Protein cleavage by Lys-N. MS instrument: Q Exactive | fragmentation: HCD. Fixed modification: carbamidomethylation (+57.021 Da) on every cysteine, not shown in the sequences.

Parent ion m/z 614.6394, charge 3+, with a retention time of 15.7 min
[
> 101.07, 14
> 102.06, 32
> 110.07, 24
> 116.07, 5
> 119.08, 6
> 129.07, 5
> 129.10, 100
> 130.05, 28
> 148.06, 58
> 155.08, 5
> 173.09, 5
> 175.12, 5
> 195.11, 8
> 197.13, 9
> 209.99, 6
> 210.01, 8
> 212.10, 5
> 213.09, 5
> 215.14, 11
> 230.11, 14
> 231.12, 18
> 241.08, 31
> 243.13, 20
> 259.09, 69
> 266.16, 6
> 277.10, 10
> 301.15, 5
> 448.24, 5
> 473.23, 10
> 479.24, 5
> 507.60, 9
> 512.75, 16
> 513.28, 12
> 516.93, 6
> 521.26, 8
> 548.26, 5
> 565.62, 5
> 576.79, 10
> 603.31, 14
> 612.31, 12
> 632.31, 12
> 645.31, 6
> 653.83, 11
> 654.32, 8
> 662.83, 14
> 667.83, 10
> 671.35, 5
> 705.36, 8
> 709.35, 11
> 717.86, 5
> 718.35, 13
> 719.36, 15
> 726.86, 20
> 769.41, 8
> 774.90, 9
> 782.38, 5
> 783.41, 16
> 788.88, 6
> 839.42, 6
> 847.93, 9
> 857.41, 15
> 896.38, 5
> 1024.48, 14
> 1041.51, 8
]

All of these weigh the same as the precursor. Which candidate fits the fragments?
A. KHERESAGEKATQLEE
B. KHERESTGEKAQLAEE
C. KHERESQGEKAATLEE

A - KHERESAGEKATQLEE.

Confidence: very strong, 99%
Labelled peaks: 148.06 y1, 277.10 y2, 788.88 y14^2, 857.41 y15^2, 266.16 b2, 1024.48 b9, 512.75 b9^2, 576.79 b10^2, 612.31 b11^2, 662.83 b12^2, 726.86 b13^2, 783.41 b14^2, 847.93 b15^2, 130.05 y1-18, 259.09 y2-18, 603.31 b11-18^2, 653.83 b12-18^2, 654.32 b12-17^2, 717.86 b13-18^2, 718.35 b13-17^2, 774.90 b14-17^2, 839.42 b15-17^2, 129.07 internal-AG, 155.08 internal-AT-18, 173.09 internal-AT, 212.10 internal-TQ-18, 215.14 internal-LE-28, 230.11 internal-TQ, 243.13 internal-LE, 301.15 internal-ATQ, 101.07 immonium Q, 102.06 immonium E, 110.07 immonium H